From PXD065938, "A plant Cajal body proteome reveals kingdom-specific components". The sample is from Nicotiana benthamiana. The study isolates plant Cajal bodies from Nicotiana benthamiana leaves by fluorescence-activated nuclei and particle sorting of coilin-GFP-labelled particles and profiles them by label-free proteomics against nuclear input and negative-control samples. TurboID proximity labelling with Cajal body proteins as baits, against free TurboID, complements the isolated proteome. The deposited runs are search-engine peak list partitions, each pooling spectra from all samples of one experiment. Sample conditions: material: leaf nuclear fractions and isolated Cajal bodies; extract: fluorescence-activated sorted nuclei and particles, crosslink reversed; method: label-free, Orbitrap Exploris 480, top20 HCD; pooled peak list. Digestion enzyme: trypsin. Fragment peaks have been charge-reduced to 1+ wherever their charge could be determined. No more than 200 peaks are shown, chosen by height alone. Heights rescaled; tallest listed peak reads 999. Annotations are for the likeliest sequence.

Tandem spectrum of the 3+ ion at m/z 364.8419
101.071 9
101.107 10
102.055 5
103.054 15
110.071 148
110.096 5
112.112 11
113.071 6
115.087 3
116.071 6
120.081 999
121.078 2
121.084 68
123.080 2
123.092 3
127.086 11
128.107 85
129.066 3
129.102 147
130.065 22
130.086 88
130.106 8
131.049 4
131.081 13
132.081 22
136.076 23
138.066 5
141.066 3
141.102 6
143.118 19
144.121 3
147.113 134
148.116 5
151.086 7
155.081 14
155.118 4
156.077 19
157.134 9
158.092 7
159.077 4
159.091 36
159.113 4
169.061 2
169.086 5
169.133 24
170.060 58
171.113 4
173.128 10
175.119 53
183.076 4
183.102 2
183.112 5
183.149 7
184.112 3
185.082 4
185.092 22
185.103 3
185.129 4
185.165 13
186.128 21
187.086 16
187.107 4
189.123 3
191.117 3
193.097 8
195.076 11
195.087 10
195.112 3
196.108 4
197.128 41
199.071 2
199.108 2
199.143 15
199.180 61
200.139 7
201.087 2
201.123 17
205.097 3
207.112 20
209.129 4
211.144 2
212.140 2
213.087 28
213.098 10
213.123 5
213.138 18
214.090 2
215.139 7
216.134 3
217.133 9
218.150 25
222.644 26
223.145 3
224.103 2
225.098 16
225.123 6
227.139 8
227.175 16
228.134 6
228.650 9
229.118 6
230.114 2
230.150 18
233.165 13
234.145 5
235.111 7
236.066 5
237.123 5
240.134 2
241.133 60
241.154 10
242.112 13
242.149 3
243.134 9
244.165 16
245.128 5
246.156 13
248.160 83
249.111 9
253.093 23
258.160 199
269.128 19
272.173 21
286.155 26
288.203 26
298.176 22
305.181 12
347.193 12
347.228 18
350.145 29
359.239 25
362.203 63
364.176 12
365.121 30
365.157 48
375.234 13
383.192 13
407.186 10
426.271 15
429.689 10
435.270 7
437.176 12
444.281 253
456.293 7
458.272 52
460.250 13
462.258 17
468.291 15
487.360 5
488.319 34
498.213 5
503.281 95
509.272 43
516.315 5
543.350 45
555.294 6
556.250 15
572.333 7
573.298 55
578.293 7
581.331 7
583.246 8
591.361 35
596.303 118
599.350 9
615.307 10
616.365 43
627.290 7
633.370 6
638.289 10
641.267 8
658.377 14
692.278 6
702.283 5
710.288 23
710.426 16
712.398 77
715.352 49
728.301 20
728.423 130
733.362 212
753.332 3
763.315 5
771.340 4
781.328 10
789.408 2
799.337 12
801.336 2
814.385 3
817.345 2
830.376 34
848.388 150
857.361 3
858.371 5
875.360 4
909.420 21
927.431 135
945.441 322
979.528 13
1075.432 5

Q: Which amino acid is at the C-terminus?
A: Lysine, written K.

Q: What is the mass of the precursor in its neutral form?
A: 1091.504 Da; that is (m/z − 1.00728) times 3.

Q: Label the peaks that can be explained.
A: 147.113 [y1+], 218.150 [y2+], 305.181 [y3+], 362.203 [y4+], 509.272 [y5+], 596.303 [y6+], 733.362 [y7+], 848.388 [y8+], 945.441 [y9+], 245.128 [b2+], 249.111 [b4++], 875.360 [b8+], 129.102 [y1-H2O+], 130.086 [y1-NH3+], 200.139 [y2-H2O+], 201.123 [y2-NH3+], 578.293 [y6-H2O+], 715.352 [y7-H2O+], 830.376 [y8-H2O+], 927.431 [y9-H2O+], 857.361 [b8-H2O+], 217.133 [a2+], 131.081 [internal-SA-CO], 141.066 [internal-SA-H2O], 159.077 [internal-SA], 185.092 [internal-PD-CO], 205.097 [internal-FG], 213.087 [internal-PD], 225.098 [internal-HS], 253.093 [internal-DH], 350.145 [internal-PDH], 437.176 [internal-PDHS], 641.267 [internal-PDHSFG], 101.107 [immonium K], 110.071 [immonium H], 120.081 [immonium F], 121.084 [immonium F 13C], 130.106 [y1-H2O+ 13C], 148.116 [y1+ 13C]

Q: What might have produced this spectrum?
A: {"FPDHSFGSAK": "confident"}

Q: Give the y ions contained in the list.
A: y1, y2, y3, y4, y5, y6, y7, y8 and y9.

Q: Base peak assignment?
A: The signal at m/z 120.081 is annotated immonium F: the immonium ion of phenylalanine.